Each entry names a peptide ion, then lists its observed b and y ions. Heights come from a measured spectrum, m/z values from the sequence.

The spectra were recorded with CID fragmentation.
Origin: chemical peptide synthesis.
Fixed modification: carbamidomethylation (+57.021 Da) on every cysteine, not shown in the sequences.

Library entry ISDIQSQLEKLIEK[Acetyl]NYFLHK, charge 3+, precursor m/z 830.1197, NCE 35
272.67|0.02 y(4) 2+
284.17|0.08 y(2)
316.15|0.13 b(3)
354.20|0.02 y(5) 2+
397.26|0.10 y(3)
411.22|0.03 y(6) 2+
429.23|0.06 b(4)
496.27|0.06 y(7) 2+
544.32|0.15 y(4)
557.29|0.11 b(5)
560.79|0.06 y(8) 2+
571.81|0.05 b(10) 2+
617.33|0.12 y(9) 2+
628.35|0.08 b(11) 2+
644.33|0.08 b(6)
673.88|0.06 y(10) 2+
684.89|0.10 b(12) 2+
707.39|0.18 y(5)
737.92|0.13 y(11) 2+
749.41|0.07 b(13) 2+
772.38|0.12 b(7)
802.45|0.48 y(12) 2+
821.43|0.90 y(6)
858.99|0.13 y(13) 2+
885.47|0.11 b(8)
891.49|0.07 b(15) 2+
923.02|0.17 y(14) 2+
966.53|1.00 y(15) 2+
973.02|0.14 b(16) 2+
991.54|0.27 y(7)
1014.51|0.12 b(9)
1030.56|0.87 y(16) 2+
1046.55|0.09 b(17) 2+
1087.10|0.37 y(17) 2+
1103.09|0.11 b(18) 2+
1120.58|0.41 y(8)
1142.61|0.12 b(10)
1144.62|0.61 y(18) 2+
1171.62|0.38 b(19) 2+
1188.13|0.33 y(19) 2+
1233.66|0.09 y(9)
1255.69|0.12 b(11)
1346.75|0.04 y(10)
1368.77|0.09 b(12)
1474.84|0.01 y(11)
1497.82|0.06 b(13)

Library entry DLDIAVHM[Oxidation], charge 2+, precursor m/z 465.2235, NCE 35
166.05|0.04 y(1)
229.12|0.39 b(2)
293.65|0.17 y(5) 2+
303.11|0.52 y(2)
344.15|0.43 b(3)
351.17|0.02 y(6) 2+
402.18|0.33 y(3)
407.71|0.04 y(7) 2+
457.23|0.43 b(4)
473.22|0.72 y(4)
528.27|0.30 b(5)
586.30|0.33 y(5)
627.33|0.43 b(6)
701.33|1.00 y(6)
764.39|0.06 b(7)

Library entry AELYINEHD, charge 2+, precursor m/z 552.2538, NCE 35
201.09|0.44 b(2)
271.10|0.03 y(2)
314.17|0.38 b(3)
400.15|0.09 y(3)
452.21|0.77 y(7) 2+
477.23|0.34 b(4)
485.74|0.07 b(8) 2+
514.19|0.65 y(4)
516.74|0.07 y(8) 2+
590.32|0.30 b(5)
627.27|0.71 y(5)
704.36|0.05 b(6)
790.34|1.00 y(6)
833.40|0.03 b(7)
903.42|0.89 y(7)

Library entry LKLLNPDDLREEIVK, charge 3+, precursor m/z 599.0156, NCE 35
246.18|0.01 y(2)
359.27|0.02 y(3)
443.77|0.79 y(7) 2+
488.31|0.01 y(4)
501.28|0.11 y(8) 2+
558.80|0.01 y(9) 2+
582.40|0.10 b(5)
589.85|0.01 b(10) 2+
607.32|0.14 y(10) 2+
617.35|0.01 y(5)
654.37|0.02 b(11) 2+
664.35|0.16 y(11) 2+
679.45|0.02 b(6)
718.89|0.06 b(12) 2+
720.89|1.00 y(12) 2+
775.43|0.09 b(13) 2+
777.43|0.01 y(13) 2+
794.48|0.03 b(7)
824.97|0.04 b(14) 2+
841.48|0.06 y(14) 2+
886.54|0.01 y(7)
909.50|0.13 b(8)
1213.64|0.01 y(10)

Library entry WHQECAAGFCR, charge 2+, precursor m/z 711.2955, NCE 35
324.15|0.60 b(2)
335.15|0.05 y(2)
452.20|0.15 b(3)
482.22|0.04 y(3)
539.24|0.19 y(4)
549.73|0.02 y(9) 2+
581.25|0.08 b(4)
610.28|0.13 y(5)
618.26|0.52 y(10) 2+
624.24|0.04 b(10) 2+
681.31|0.11 y(6)
741.28|0.04 b(5)
812.31|0.07 b(6)
841.34|0.21 y(7)
883.35|0.13 b(7)
940.37|0.03 b(8)
970.39|0.36 y(8)
1087.44|0.06 b(9)
1098.45|1.00 y(9)
1235.50|0.01 y(10)
1247.47|0.02 b(10)